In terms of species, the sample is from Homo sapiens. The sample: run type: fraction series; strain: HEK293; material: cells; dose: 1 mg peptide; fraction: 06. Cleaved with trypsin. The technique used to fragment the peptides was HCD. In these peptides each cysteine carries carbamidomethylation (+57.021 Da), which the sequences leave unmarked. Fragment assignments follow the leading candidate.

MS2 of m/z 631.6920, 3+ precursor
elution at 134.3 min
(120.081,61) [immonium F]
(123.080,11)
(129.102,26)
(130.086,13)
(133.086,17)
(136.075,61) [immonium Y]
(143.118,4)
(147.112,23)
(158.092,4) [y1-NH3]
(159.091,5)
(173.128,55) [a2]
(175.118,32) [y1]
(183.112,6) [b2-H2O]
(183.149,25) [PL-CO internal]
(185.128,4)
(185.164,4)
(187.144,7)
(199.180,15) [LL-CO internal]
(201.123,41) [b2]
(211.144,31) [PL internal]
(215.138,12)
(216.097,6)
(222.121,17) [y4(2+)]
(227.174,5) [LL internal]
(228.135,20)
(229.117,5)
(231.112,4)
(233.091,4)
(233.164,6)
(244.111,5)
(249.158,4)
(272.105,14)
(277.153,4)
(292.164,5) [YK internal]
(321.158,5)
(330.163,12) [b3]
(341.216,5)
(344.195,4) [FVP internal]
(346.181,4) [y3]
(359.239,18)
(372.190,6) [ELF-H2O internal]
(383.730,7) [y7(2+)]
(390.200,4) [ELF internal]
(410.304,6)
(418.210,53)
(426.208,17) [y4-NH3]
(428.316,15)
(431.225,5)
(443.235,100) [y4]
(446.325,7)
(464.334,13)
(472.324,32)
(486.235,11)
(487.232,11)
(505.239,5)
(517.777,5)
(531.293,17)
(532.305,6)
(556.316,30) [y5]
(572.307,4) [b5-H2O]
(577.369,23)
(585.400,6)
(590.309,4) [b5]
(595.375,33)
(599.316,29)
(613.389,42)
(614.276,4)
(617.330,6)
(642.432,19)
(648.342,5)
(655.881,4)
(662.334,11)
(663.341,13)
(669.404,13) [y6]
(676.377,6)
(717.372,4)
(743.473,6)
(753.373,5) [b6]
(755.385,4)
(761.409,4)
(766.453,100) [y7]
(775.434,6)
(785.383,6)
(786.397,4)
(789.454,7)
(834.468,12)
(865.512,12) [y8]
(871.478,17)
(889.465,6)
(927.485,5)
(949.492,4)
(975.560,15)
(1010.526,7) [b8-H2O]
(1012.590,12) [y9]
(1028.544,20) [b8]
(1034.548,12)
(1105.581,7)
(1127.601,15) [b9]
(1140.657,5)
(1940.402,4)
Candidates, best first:
1. SIELFYKFVPLLPGNR (confidence 99%)
Modified residues: none | Elemental formula: C92H141N21O22 | Backbone bonds with an ion: 12 of 15 | Organism: Homo sapiens | Precursor neutral mass: 1892.054 Da | Order not fixed by the main ion series: S1-I2, L4-F5, G14-N15